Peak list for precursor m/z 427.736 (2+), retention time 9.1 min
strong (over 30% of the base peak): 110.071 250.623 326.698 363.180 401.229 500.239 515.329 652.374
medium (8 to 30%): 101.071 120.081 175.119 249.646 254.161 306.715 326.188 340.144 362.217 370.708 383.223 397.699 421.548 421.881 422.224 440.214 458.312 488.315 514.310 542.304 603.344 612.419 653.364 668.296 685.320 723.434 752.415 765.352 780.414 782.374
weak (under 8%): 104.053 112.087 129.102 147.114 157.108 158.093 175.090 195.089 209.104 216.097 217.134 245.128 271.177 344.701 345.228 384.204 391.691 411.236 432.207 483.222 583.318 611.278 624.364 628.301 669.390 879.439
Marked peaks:
- y1, 175.119
- y3, 345.228
- y4, 458.312
- y5, 515.329
- y6^2+, 326.698
- y7, 723.434
- y7^2+, 362.217
- b3, 340.144
- y1-H2O, 157.108
- y1-NH3, 158.093
- a2, 175.090
- immonium M, 104.053
- immonium H, 110.071
- immonium R-NH3, 112.087
Ranked matches:
#1 MAHGIVAR, 99%
Modified residues: none | Elemental formula: C36H63N13O9S | Monoisotopic mass: 853.4592 Da | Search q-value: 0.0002
Another precursor seems to contribute: RPFPPGQHGMR/3 at m/z 427.22, with b2 254.161, y3 363.180, b3 401.229, y4 500.239, y5 628.301, y6 685.320, b7 780.414, y7 782.374

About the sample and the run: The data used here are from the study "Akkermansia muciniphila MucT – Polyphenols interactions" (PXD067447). The sample is from Akkermansia muciniphila ATCC BAA-835. Conditions of this sample: strain: MucT (ATCC BAA-835); material: cells; medium: basal medium; treatment: vehicle control; time: 21 h. The enzyme used for digestion was trypsin. Instrument and fragmentation method: Orbitrap Exploris 480, HCD.